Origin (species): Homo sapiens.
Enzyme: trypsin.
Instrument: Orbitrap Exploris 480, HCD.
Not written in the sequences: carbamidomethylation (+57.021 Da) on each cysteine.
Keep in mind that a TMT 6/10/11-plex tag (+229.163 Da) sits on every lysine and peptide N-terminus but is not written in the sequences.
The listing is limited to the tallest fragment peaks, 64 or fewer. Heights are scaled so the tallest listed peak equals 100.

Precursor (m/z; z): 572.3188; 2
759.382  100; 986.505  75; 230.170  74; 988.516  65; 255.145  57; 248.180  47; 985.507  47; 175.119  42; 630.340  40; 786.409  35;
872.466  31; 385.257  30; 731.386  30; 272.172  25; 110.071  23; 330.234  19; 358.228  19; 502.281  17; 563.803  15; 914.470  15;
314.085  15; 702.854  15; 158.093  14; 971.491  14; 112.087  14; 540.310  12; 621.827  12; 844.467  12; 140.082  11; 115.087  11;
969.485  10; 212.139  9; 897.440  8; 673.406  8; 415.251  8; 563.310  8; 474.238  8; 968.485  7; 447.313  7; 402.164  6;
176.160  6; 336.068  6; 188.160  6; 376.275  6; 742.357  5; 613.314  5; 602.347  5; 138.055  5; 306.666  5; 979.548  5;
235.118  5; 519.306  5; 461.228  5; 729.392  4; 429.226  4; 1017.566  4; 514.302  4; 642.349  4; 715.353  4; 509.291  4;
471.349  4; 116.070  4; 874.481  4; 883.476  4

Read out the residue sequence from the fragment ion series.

For the precursor at m/z 572.3188 in charge state 2+, the neutral mass is 1142.623 Da.

The y-ion series, read from the C-terminus, with a start of 19.018 (water plus a proton):
y1 175.119: +156.101 = R
y2 272.172: +97.053 = P
y3 385.257: +113.085 = L/I
y4 514.302: +129.045 = E
y6 729.392: +215.090 = a mass that would fit N + T, or Q + S
y7 786.409: +57.017 = G
Difference between MH+ and the last y ion: 357.22 = Q with the terminal +229.16

b ions: N-terminus first, starting mass one proton (1.007):
b1 358.228: +357.221 = Q with the terminal +229.16
b2 415.251: +57.023 = G
b3 502.281: +87.030 = S
b4 630.340: +128.059 = Q
b5 759.382: +129.042 = E
b6 872.466: +113.084 = L/I
(MH+ - H2O) less the final b ion: 253.15 = a mass that would fit P + R

It matches QGSQELPR, which is 1142.625 Da by calculation. The mass differences alone cannot distinguish L from I.

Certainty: 0.99
Explained peaks: 175.12 y1 | 272.17 y2 | 385.26 y3 | 514.30 y4 | 729.39 y6 | 786.41 y7 | 358.23 b1 | 415.25 b2 | 502.28 b3 | 630.34 b4 | 759.38 b5 | 872.47 b6 | 158.09 y1-17 | 255.15 y2-17 | 613.31 b4-17 | 742.36 b5-17 | 330.23 a1 | 602.35 a4 | 731.39 a5 | 844.47 a6 | 563.31 parent-18(2+) | 563.80 parent-17(2+) | 402.16 internal-GSQE | 112.09 imm. R-17 | 230.17 whole tag